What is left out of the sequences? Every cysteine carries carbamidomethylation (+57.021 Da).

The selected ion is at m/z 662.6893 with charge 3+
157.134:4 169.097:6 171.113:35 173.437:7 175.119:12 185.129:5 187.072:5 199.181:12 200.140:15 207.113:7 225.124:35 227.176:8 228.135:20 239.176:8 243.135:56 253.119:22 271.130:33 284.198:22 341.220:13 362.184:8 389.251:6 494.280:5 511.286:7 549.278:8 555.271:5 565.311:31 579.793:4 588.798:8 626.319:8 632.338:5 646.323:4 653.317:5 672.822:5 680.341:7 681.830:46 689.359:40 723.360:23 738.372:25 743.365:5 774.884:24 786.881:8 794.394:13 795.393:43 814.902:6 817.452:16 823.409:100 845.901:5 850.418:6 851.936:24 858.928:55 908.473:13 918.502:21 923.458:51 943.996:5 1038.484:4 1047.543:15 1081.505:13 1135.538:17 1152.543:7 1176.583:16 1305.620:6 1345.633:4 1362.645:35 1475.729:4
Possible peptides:
1. VALLNIGEEETKGNELTR (confidence 99%)
PTMs: none | Molecular formula: C84H144N24O31 | Precursor error: +1.6 ppm | Intensity explained: 40% | Bonds covered: 15 of 17 | Organism: Fusobacterium nucleatum | Residues the ladder does not order: N14-E15, L16-T17
Assignments:
171.113 b2
175.119 y1
284.198 b3
341.220 LLN internal
389.251 y3
579.793 y10-H2O^2
588.798 y10^2
632.338 y5
653.317 y11^2
672.822 y12-H2O^2
681.830 y12^2
689.359 y6
738.372 y13^2
786.881 y14-NH3^2
795.393 y14^2
817.452 y7
851.936 y15^2
908.473 y16^2
918.502 y8
943.996 y17^2
1047.543 y9
1176.583 y10
1305.620 y11
1345.633 y12-NH3
1362.645 y12
1475.729 y13

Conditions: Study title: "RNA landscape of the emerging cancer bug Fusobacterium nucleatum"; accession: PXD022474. Sample: Fusobacterium nucleatum subsp. nucleatum ATCC 23726. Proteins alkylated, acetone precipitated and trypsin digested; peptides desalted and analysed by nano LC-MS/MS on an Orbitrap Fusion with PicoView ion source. Sample conditions: strain: ATCC 23726. Cleavage enzyme: trypsin. Spectra were recorded on Orbitrap Fusion using HCD fragmentation.